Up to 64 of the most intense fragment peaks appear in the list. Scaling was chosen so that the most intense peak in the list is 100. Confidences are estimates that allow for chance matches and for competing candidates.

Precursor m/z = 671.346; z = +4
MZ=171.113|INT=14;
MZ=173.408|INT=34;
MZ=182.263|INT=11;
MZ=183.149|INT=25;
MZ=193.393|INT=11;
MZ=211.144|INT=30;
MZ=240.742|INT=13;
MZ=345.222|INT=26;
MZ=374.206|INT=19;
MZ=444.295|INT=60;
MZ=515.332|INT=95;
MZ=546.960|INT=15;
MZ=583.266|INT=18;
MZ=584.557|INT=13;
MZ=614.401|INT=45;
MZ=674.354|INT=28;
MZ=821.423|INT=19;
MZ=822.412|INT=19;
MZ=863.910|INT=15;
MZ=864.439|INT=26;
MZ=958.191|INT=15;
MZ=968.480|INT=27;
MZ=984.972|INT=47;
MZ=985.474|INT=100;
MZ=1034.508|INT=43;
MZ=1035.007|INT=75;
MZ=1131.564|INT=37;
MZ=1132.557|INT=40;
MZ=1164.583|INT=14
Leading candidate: not identified

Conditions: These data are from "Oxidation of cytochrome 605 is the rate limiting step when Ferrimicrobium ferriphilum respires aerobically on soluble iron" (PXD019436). Biological source: Ferrimicrobium acidiphilum DSM 19497. Recorded for this sample: strain: DSM 19497; material: cells. Protease: trypsin. Mass spectrometer: Orbitrap Fusion. Fragmentation method: HCD.